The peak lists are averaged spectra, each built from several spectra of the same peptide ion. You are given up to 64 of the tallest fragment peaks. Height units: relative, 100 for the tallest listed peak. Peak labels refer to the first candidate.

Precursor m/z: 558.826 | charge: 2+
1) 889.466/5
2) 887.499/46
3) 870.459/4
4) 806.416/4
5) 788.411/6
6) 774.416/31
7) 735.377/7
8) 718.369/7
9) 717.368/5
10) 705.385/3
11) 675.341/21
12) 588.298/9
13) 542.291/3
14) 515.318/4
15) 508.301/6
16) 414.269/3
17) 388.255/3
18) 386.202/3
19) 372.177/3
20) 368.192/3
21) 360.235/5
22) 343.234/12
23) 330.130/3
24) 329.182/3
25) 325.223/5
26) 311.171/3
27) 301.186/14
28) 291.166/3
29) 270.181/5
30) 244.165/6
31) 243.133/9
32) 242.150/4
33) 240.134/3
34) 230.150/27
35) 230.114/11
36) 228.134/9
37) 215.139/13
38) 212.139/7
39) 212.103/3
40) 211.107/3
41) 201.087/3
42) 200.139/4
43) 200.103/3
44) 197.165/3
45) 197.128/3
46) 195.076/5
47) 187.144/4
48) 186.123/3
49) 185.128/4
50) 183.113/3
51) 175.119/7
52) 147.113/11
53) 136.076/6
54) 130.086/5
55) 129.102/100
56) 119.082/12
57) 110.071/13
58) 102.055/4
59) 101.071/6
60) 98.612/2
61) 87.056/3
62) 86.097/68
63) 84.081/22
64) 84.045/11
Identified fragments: 147.113 -> y1 +K, 244.165 -> y2 +P, 301.186 -> y3 +G, 414.269 -> y4 +I, 515.318 -> y5 +T, 774.416 -> y7 +VC[Carbamidomethyl], 887.499 -> y8 +I, 508.301 -> y9++ +K, 230.150 -> b2 +TK, 343.234 -> b3 +I, 129.102 -> y1-H2O, 130.086 -> y1-NH3, 212.139 -> b2-H2O, 325.223 -> b3-H2O, 187.144 -> int. TI-CO, 197.128 -> int. TI-H2O, 215.139 -> int. TI, 84.081 -> imm(K-NH3), 86.097 -> imm(L/I)
Call: TKIVC[Carbamidomethyl]TIGPK
ID confidence: confident
Mods: carbamidomethylation on C5 | Formula: C49H89N13O14S | Matched intensity: 62% | Bond coverage: 8 of 9 | Residues whose order the peaks leave open: V4-C5

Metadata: organism=Escherichia coli. Ion dissociation was performed by HCD.